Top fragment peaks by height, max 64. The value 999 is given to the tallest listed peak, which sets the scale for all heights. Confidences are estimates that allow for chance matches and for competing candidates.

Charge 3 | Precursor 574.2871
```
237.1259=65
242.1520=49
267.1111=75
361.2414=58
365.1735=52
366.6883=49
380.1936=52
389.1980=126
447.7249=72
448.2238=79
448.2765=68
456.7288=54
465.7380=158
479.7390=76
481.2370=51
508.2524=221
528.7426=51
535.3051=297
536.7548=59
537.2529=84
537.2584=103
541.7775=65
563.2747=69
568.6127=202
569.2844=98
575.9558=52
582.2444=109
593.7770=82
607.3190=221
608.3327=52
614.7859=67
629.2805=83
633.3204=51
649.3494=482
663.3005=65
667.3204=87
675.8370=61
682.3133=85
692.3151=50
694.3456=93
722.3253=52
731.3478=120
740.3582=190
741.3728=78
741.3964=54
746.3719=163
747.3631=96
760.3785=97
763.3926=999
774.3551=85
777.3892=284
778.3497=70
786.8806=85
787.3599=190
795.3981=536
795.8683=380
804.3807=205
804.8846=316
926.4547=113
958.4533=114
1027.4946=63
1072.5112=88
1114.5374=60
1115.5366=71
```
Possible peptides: {"IQEHVSTYNNSSTIK": "99%"}
Modified residues: none; Elemental formula: C73H117N21O27; Calculated monoisotopic mass: 1719.8428 Da; Precursor error: -1.9 ppm; Bonds covered: 13 of 14
Ion assignments: 242.1520 b2, 361.2414 y3, 389.1980 b7-H2O++, 448.2765 y4, 479.7390 b8++, 508.2524 b4, 535.3051 y5, 536.7548 b9++, 568.6127 precursor-NH3+++, 593.7770 b10++, 607.3190 b5, 649.3494 y6, 667.3204 y12-NH3++, 675.8370 y12++, 694.3456 b6, 722.3253 b13-H2O++, 731.3478 b13++, 740.3582 y13++, 746.3719 y7-NH3, 763.3926 y7, 777.3892 b7-H2O, 795.3981 b7, 795.8683 y14-NH3++, 804.3807 y14++, 804.8846 y14++ M+1, 926.4547 y8, 958.4533 b8, 1027.4946 y9, 1072.5112 b9, 1114.5374 y10, 1115.5366 y10 M+1

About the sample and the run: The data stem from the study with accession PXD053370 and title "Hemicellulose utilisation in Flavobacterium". The sample originates from Flavobacterium sp. F52. Whole-cell proteomics of Flavobacterium strains grown on xyloglucan versus glucose as sole carbon source to identify the machinery for xyloglucan utilisation. Triplicate cultures were compared by label-free quantification, revealing an induced polysaccharide utilisation locus (XyGUL). The sample: strain: DSM2064 (UW101); material: whole cells; medium: minimal A medium with xyloglucan. The protease here was trypsin. The instrument was Orbitrap Fusion.